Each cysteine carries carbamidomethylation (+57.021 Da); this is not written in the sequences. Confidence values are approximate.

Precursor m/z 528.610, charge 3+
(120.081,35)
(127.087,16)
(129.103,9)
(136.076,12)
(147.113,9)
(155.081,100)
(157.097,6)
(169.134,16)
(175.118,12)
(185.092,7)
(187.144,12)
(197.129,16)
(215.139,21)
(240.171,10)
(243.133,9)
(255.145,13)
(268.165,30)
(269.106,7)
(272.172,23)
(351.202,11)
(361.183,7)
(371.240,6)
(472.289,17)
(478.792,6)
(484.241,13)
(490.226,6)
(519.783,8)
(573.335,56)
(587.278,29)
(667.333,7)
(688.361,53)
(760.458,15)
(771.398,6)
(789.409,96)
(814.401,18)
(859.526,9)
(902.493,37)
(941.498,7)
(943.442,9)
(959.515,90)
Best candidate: (ac)-EKDIPGLTDTTVPR
Match confidence: very strong
Also possible: -
Modified residues: acetylation on the N-terminus | Theoretical neutral mass: 1582.8203 Da | Explained intensity: 75% | Bond coverage: 9 of 13 | From protein: Small ribosomal subunit protein eS6 (RPS6, P62753) | Protein positions: 118-131 | Order taken from the database: E1-P5
Annotation: 127.09 [internal PG-CO] | 155.08 [internal PG] | 169.13 [internal VP-CO] | 175.12 [y1] | 187.14 [internal LT-CO] | 197.13 [internal VP] | 215.14 [internal LT] | 255.15 [y2-NH3] | 268.17 [internal IPG] | 272.17 [y2] | 371.24 [y3] | 472.29 [y4] | 484.24 [internal PGLTD] | 519.78 [y10-H2O²⁺] | 573.34 [y5] | 688.36 [y6] | 771.40 [y7-H2O] | 789.41 [y7] | 902.49 [y8] | 941.50 [y9-H2O] | 959.52 [y9]

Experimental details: Taxonomy: Homo sapiens. The sample: strain: OVISE; material: cultured cells; genotype: ARID1A mutant with tet-inducible wild-type ARID1A; treatment: vehicle (DMSO); time: 96 h; medium: RPMI 1640 with 10% fetal calf serum. Peptide fragmentation: HCD.